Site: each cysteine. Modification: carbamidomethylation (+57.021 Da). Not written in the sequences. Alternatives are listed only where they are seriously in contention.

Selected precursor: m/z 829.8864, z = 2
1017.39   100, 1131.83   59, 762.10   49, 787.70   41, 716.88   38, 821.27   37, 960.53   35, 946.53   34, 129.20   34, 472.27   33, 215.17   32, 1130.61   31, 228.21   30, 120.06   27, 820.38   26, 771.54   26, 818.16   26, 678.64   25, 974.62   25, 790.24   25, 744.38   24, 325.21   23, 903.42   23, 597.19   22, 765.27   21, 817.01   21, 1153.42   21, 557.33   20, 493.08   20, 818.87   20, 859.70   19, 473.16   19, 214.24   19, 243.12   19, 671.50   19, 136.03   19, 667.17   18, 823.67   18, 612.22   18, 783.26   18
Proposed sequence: ELASQIADSFSDYGR
How sure: 0.99
PTMs: none
Elemental formula: C71H107N19O27
Monoisotopic mass: 1657.7584 Da
Matched intensity: 34%
Bonds covered: 7 of 14
Protein match: DEAD-box ATP-dependent RNA helicase RhpA (Mchl_2794, B7KPP7)
Neutral mass: 1657.758 Da
Order not fixed by the main ion series: A3-Q5, D8-S9, S11-R15
Labelled peaks: 120.06 [immonium F], 136.03 [immonium Y], 214.24 [y2-H2O], 215.17 [a2], 243.12 [b2], 597.19 [y5], 744.38 [y6], 765.27 [y14²⁺], 821.27 [parent-H2O²⁺], 946.53 [y8], 1017.39 [y9], 1130.61 [y10]

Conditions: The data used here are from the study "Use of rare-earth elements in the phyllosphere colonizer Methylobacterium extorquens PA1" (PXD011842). Sample source (organism): Methylorubrum extorquens PA1. Experimental condition: strain: PA1; material: bacterial cells; setting: in planta (Arabidopsis thaliana phyllosphere). Cleaved with trypsin. Acquisition: HCD on Orbitrap Fusion. Fragments were measured at unit resolution, so match them within 0.5 m/z.